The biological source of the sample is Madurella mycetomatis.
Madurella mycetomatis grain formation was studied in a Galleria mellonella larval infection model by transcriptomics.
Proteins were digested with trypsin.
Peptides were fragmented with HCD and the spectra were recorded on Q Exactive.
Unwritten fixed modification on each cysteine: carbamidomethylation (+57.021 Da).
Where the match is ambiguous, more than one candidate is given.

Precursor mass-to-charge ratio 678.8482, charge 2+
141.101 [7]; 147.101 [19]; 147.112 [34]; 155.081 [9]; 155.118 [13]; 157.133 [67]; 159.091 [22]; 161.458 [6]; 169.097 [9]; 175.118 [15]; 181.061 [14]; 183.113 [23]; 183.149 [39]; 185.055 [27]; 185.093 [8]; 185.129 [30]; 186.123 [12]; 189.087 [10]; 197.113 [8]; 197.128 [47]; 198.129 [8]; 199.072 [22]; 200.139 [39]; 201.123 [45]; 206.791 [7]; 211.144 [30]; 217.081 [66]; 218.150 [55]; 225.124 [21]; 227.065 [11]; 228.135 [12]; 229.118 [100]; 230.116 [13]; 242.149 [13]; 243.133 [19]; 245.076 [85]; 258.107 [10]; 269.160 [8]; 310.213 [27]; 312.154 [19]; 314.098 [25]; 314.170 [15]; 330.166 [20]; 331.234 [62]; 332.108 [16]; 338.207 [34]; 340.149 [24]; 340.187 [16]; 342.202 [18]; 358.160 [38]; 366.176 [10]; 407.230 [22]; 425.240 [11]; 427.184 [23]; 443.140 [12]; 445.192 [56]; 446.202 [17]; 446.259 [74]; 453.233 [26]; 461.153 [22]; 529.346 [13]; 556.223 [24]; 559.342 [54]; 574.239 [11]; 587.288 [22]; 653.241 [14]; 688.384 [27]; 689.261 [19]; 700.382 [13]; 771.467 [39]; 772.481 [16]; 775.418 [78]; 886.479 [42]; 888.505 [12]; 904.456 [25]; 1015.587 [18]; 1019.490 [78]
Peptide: (-17.03)-QLIDESELDLAK (near certain)
Calculated mass: 1355.6820 Da | Precursor error: -0.1 ppm | Explained intensity: 47% | Bond coverage: 10 of 11 | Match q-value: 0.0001 | From protein: glutamine--fructose-6-phosphate transaminase (isomerizing) (MMYC01_206303, A0A175VXW8) | Residues: 64-75 | Organism: Madurella mycetomatis | Observed mass: 1355.682 Da | Order not fixed by the main ion series: Q1-L2
Peak labels:
* 147.11 = y1
* 197.13 = a2
* 198.13 = a2 iso1
* 200.14 = y2-H2O
* 201.12 = y2-NH3
* 218.15 = y2
* 225.12 = b2
* 310.21 = a3
* 312.15 = int SEL-H2O
* 314.10 = int DES-H2O
* 330.17 = int SEL
* 331.23 = y3
* 332.11 = int DES
* 338.21 = b3
* 340.15 = int IDE-H2O
* 342.20 = int LID
* 358.16 = int IDE
* 425.24 = a4
* 445.19 = int IDES
* 446.26 = y4
* 453.23 = b4
* 461.15 = int DESE
* 559.34 = y5
* 688.38 = y6
* 775.42 = y7
* 904.46 = y8
* 1019.49 = y9